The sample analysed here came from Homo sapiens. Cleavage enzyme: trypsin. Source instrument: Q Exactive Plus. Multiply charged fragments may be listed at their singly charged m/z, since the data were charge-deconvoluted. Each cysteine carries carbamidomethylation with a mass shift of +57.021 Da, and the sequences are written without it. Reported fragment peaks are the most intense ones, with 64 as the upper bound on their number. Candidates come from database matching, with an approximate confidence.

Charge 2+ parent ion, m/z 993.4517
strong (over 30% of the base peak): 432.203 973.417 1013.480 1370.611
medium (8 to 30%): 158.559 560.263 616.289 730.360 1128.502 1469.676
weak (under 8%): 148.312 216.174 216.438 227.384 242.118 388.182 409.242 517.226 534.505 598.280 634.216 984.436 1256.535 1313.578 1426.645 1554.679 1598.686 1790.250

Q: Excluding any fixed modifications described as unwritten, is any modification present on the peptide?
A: No, none to report.

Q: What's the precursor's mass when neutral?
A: It is 1984.889 Da, since (m/z − 1.00728) × 2 gives that value.

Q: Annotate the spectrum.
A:
432.203,y3 +PCR
560.263,y4 +Q
730.360,y6 +AV
1013.480,y9 +PGE
1128.502,y10 +D
1313.578,y12 +GQ
1370.611,y13 +G
1469.676,y14 +V
388.182,b4
517.226,b5 +E
616.289,b6 +V
973.417,b10
1256.535,b13 +PGE
1426.645,b15 +AV
1554.679,b16 +Q
242.118,b3-18
598.280,b6-18
984.436,parent-18^2

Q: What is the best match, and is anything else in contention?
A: TGTQEVGGQDPGEAVQPCR - confident, 99%

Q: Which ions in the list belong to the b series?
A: b4, b5, b6, b10, b13, b15 and b16.

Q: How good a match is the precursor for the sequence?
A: The deviation from the calculated m/z of 993.4527 is -1.0 ppm.